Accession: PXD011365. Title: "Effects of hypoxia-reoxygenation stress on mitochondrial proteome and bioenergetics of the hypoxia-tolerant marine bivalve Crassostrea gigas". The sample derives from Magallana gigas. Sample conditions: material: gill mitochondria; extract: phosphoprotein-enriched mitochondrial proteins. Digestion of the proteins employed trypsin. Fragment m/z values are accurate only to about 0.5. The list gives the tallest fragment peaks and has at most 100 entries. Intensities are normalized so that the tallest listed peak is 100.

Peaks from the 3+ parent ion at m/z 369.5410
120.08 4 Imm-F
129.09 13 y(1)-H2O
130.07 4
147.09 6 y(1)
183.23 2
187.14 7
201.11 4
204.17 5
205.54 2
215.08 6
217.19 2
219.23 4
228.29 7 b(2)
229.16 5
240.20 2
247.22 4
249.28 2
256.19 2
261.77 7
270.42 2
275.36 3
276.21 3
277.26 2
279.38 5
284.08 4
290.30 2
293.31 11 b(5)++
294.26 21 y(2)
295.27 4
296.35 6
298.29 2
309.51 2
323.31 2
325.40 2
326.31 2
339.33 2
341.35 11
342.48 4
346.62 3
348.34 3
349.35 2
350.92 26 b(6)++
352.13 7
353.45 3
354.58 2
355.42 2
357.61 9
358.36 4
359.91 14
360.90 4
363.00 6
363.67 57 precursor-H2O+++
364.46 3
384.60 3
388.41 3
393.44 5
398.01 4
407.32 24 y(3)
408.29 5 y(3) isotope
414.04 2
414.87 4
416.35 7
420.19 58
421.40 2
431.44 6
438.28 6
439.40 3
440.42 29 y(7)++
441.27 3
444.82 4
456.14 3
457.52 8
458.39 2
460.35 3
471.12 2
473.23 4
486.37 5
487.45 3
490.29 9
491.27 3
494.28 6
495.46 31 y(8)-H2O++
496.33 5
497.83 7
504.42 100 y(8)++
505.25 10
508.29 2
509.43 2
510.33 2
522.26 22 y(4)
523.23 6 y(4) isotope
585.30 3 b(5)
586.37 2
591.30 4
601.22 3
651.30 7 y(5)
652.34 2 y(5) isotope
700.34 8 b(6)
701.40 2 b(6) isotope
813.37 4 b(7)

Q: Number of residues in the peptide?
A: Its length is 9 residues.

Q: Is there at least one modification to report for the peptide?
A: Negative.

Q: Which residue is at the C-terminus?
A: Lysine, written K.

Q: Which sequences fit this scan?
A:
- VKVEEDLFK: very strong

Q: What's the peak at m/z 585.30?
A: m/z 585.30 corresponds to b(5), i.e. the first 5 residues (VKVEE), charge 1+.

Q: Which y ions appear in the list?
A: y1, y2, y3, y4, y5, y7 and y8.